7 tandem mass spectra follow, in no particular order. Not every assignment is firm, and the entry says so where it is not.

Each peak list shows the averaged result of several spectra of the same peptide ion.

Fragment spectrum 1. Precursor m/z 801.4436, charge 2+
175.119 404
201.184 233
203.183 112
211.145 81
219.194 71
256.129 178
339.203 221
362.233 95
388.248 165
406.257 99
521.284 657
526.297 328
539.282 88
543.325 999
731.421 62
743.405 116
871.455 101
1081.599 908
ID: (itraq8)-TDPLQAEPGTIR - very strong, 99%
Calculated mass: 1600.8727 Da
Peak assignments: 175.119 -> y1 | 543.325 -> y5 | 743.405 -> y7 | 871.455 -> y8 | 1081.599 -> y10 | 406.257 -> b1 | 521.284 -> b2 | 731.421 -> b4 | 526.297 -> y5-NH3 | 211.145 -> int. PL | 256.129 -> int. PGT | 339.203 -> int. PLQ | 539.282 -> int. PLQAE

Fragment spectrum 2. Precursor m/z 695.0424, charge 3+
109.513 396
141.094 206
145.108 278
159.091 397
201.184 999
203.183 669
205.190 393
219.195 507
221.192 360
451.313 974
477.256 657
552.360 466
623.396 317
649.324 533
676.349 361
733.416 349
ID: (itraq8)-GDGNILDDLNEATK(itraq8) - strong, 90%
Calculated mass: 2082.1054 Da
Peak assignments: 451.313 -> y1 | 552.360 -> y2 | 623.396 -> y3 | 477.256 -> b2

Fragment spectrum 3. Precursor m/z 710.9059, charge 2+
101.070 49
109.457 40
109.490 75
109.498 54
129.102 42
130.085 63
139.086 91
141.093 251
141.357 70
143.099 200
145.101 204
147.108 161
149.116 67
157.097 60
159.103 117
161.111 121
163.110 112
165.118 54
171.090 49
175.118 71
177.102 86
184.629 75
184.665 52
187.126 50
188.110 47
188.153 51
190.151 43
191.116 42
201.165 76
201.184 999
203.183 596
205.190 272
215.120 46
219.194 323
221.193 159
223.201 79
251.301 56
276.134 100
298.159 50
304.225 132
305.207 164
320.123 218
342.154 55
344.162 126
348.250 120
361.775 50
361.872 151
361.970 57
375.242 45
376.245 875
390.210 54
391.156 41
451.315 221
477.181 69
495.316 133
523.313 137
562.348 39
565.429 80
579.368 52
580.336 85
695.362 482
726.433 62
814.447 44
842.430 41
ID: (itraq8)-AFGDFQK(itraq8) - moderate, 65%; (itraq8)-AFGN(deam)FQK(itraq8) - very weak, 20%
Another sequence also explains some of the peaks.
Peak assignments, taking the likeliest candidate: 451.315 -> y1 | 579.368 -> y2 | 726.433 -> y3 | 376.245 -> b1 | 523.313 -> b2 | 580.336 -> b3 | 695.362 -> b4 | 842.430 -> b5 | 562.348 -> y2-NH3 | 348.250 -> a1 | 495.316 -> a2 | 320.123 -> int. FGD | 391.156 -> int. DFQ | 101.070 -> imm(Q) | 305.207 -> tag ion

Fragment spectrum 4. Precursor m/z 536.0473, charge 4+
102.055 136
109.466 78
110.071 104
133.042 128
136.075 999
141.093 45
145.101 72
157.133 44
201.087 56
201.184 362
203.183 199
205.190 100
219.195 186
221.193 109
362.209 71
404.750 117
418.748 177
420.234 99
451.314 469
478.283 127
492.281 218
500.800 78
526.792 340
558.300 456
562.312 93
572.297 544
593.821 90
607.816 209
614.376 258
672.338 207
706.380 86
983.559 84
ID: (itraq8)-DRFLFC(cam)AEAIYK(itraq8) - very strong, 99%
Calculated mass: 2140.1601 Da
Peak assignments: 451.314 -> y1 | 614.376 -> y2 | 420.234 -> b1 | 362.209 -> b3++ | 418.748 -> b4++ | 983.559 -> b5 | 492.281 -> b5++ | 572.297 -> b6++ | 607.816 -> b7++ | 672.338 -> b8++ | 706.380 -> b3-NH3 | 201.087 -> int. AE | 102.055 -> imm(E) | 133.042 -> imm(C(cam)) | 136.075 -> imm(Y)

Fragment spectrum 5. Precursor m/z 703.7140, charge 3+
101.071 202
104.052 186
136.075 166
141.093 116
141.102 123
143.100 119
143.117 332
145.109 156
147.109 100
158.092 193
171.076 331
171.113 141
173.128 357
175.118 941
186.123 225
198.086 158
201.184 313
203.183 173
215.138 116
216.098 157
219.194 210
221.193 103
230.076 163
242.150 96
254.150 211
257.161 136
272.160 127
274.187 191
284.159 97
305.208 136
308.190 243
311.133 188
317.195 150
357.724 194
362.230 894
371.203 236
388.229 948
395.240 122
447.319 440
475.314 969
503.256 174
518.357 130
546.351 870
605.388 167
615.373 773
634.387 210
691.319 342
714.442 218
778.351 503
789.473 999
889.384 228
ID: (itraq8)-GLASVGLTSLQSGMDNVR - very strong, 99%
Calculated mass: 2108.1203 Da
Peak assignments: 175.118 -> y1 | 274.187 -> y2 | 388.229 -> y3 | 503.256 -> y4 | 691.319 -> y6 | 778.351 -> y7 | 362.230 -> b1 | 475.314 -> b2 | 546.351 -> b3 | 789.473 -> b6 | 158.092 -> y1-NH3 | 257.161 -> y2-NH3 | 371.203 -> y3-NH3 | 889.384 -> y8-NH3 | 615.373 -> b4-H2O | 714.442 -> b5-H2O | 447.319 -> a2 | 518.357 -> a3 | 143.117 -> int. GL-CO | 171.113 -> int. GL | 198.086 -> int. QS-H2O | 215.138 -> int. LT | 216.098 -> int. QS | 230.076 -> int. DN | 242.150 -> int. LQ | 254.150 -> int. LAS-H2O | 272.160 -> int. LAS | 101.071 -> imm(Q) | 104.052 -> imm(M) | 305.208 -> tag ion

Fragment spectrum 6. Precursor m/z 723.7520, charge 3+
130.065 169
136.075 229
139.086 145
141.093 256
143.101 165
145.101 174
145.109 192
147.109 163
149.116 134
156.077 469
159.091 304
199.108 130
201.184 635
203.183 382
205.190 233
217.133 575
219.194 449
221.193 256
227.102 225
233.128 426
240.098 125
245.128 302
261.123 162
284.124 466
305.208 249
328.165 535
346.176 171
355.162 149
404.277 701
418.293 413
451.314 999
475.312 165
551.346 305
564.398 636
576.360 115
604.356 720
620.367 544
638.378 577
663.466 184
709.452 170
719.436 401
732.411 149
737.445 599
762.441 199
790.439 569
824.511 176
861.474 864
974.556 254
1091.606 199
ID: (itraq8)-LGEWALLEQ(deam)PYIK(itraq8) - very strong, 99%
Calculated mass: 2168.2343 Da
Peak assignments: 451.314 -> y1 | 564.398 -> y2 | 824.511 -> y4 | 418.293 -> b1 | 475.312 -> b2 | 604.356 -> b3 | 790.439 -> b4 | 861.474 -> b5 | 974.556 -> b6 | 709.452 -> y3-H2O | 576.360 -> a3 | 762.441 -> a4 | 136.075 -> imm(Y) | 159.091 -> imm(W) | 305.208 -> tag ion

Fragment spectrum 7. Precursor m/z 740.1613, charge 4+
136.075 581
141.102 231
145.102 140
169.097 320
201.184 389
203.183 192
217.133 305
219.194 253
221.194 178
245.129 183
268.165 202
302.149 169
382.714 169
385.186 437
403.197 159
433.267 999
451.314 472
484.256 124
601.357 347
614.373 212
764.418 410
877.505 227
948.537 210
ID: (itraq8)-QPAYLALQPFGTVPAVVDGDYK(itraq8) - strong, 90%
Calculated mass: 2956.6160 Da
Peak assignments: 451.314 -> y1 | 614.373 -> y2 | 433.267 -> b1 | 601.357 -> b3 | 764.418 -> b4 | 877.505 -> b5 | 948.537 -> b6 | 141.102 -> int. PA-CO | 169.097 -> int. PA | 217.133 -> int. PF-CO | 245.129 -> int. PF | 268.165 -> int. VPA | 302.149 -> int. PFG | 403.197 -> int. PFGT | 136.075 -> imm(Y)

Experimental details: The sample was prepared from Arabidopsis thaliana. The method of fragmentation was HCD.